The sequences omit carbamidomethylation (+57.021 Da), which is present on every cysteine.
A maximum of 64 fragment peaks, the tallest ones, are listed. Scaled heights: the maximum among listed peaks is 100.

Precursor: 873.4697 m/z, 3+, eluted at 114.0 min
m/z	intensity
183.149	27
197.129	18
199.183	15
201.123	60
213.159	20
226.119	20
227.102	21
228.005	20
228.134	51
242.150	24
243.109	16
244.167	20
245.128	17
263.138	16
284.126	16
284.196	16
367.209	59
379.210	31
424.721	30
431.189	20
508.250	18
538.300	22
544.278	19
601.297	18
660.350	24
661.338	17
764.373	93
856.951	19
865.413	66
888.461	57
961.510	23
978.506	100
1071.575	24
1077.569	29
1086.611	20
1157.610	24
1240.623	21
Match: GGTGALVTLGPLAVGNYVLTGQAEGFR
Confidence: highly likely, 90%
Mass error: +0.3 ppm; Share of listed intensity explained: 42%; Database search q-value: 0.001; Precursor neutral mass: 2617.387 Da
Matched peaks:
- 228.13: int. AVG
- 242.15: int. GAL
- 284.20: int. ALV
- 379.21: y3
- 508.25: y4
- 538.30: b7-H2O
- 764.37: y7
- 865.41: y8
- 978.51: y9
- 1077.57: y10
- 1240.62: y11

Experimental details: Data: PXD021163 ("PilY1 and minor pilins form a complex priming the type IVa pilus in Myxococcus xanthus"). The origin of the sample is Myxococcus xanthus DK 1622. Sample details: strain: DK1622 derivative. Digestion protease: trypsin. Acquisition instrument: Q Exactive.